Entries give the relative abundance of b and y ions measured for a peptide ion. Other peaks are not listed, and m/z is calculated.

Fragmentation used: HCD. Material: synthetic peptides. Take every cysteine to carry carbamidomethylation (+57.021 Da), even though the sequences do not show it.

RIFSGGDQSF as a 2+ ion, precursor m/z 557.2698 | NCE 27
861.421[100] b8
166.086[83] y1
253.118[81] y2
733.363[77] b7
948.453[52] b9
474.730[43] b9 2+
417.261[32] b3
618.336[26] b6
367.185[19] b7 2+
504.293[18] b4
561.314[15] b5
270.192[11] b2
431.214[10] b8 2+
697.279[3] y7
381.177[3] y3
309.672[2] b6 2+
610.247[2] y6
553.225[1] y5

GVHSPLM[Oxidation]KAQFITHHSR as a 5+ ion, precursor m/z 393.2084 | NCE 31
399.210[100] y3
637.316[69] y5
175.119[67] y1
548.786[57] y9 2+
381.188[54] b4
319.162[51] y5 2+
457.903[51] y11 3+
536.269[47] y4
262.151[39] y2
294.156[37] b3
200.109[35] y3 2+
449.238[35] y7 2+
268.638[35] y4 2+
478.241[23] b5
612.833[21] y10 2+
157.097[18] b2
750.401[14] y6
239.624[14] b5 2+
375.704[12] y6 2+
897.469[11] y7
513.267[10] y8 2+
408.891[10] y10 3+

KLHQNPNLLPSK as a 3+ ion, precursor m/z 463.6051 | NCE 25
384.734[100] y7 2+
331.198[78] y3
444.282[36] y4
473.267[36] b8 2+
416.725[32] b7 2+
557.366[32] y5
621.347[29] b5
311.177[25] b5 2+
768.461[23] y7
671.409[15] y6
529.809[14] b9 2+
507.304[11] b4
574.315[11] y10 2+
379.245[10] b3
147.113[9] y1
359.703[8] b6 2+
234.145[7] y2
630.857[5] y11 2+
945.526[4] b8
505.785[4] y9 2+
832.442[4] b7
254.156[3] b4 2+
441.756[3] y8 2+
242.186[3] b2
1058.611[2] b9
621.851[2] b11 2+
882.504[2] y8
578.335[2] b10 2+
222.644[2] y4 2+
166.102[1] y3 2+
1010.563[1] y9
279.186[1] y5 2+
190.126[1] b3 2+

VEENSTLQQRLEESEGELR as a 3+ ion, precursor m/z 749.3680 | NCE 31
1009.493[100] y17 2+
229.118[54] b2
944.972[54] y16 2+
887.950[36] y15 2+
844.434[33] y14 2+
737.368[32] y12 2+
793.910[28] y13 2+
1074.014[23] y18 2+
673.339[20] y11 2+
819.384[12] y7
474.267[12] y4
690.342[12] y6
609.310[11] y10 2+
175.119[9] y1
358.161[7] b3
948.427[7] y8
288.203[7] y2
1061.511[4] y9
603.310[3] y5
472.204[3] b4
559.236[1] b5

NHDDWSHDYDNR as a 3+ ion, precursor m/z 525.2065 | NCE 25
661.755[100] y10 2+
289.162[100] y2
643.229[89] b10 2+
252.109[48] b2
682.279[45] y5
546.728[34] y8 2+
504.184[32] b8 2+
410.173[29] y6 2+
567.252[23] y4
482.163[17] b4
446.670[17] b7 2+
604.242[16] y9 2+
755.274[12] b6
453.689[9] y7 2+
819.338[8] y6
585.715[6] b9 2+
404.189[6] y3
730.285[5] y11 2+
367.136[5] b3
175.119[5] y1
668.242[5] b5
700.250[3] b11 2+
906.370[2] y7
334.625[1] b5 2+

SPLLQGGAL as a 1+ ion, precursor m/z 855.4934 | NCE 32
298.176[100] b3
411.260[45] b4
185.092[21] b2
539.319[19] b5
445.241[16] y5
596.340[8] b6
724.399[8] b8
558.325[7] y6
653.362[5] b7
317.182[5] y4
768.461[4] y8
203.139[3] y2
132.102[2] y1
260.160[2] y3

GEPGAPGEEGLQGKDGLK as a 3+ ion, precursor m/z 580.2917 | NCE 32
664.346[100] y13 2+
776.902[33] y16 2+
728.376[31] y15 2+
617.362[15] y6
699.865[13] y14 2+
187.071[12] b2
695.299[10] b8
745.420[10] y7
317.218[9] y3
147.113[8] y1
915.526[6] y9
509.235[6] b6
284.124[6] b3
615.820[6] y12 2+
412.183[5] b5
1044.568[4] y10
1327.685[4] y13
432.245[4] y4
522.788[3] y10 2+
458.267[3] y9 2+
1230.632[3] y12
858.504[2] y8
373.214[2] y7 2+
587.309[2] y11 2+
429.756[1] y8 2+
560.340[1] y5
1173.611[1] y11
341.146[1] b4
159.113[1] y3 2+
309.184[1] y6 2+
260.197[1] y2

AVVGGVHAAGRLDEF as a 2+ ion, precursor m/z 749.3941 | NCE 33
664.341[100] y13 2+
1015.496[97] y9
878.437[90] y8
508.251[79] y9 2+
1228.607[58] y12
171.113[55] b2
807.400[51] y7
614.807[45] y12 2+
384.224[35] b5
1327.675[25] y13
666.855[24] b14 2+
736.362[22] y6
620.352[21] b7
602.333[20] b13 2+
1171.585[15] y11
713.875[14] y14 2+
586.296[13] y11 2+
1114.564[13] y10
691.389[12] b8
166.086[9] y1
270.181[9] b3
483.293[9] b6
762.426[7] b9
488.278[6] b11 2+
557.786[4] y10 2+
327.203[3] b4
679.341[3] y5
975.548[3] b11
544.820[3] b12 2+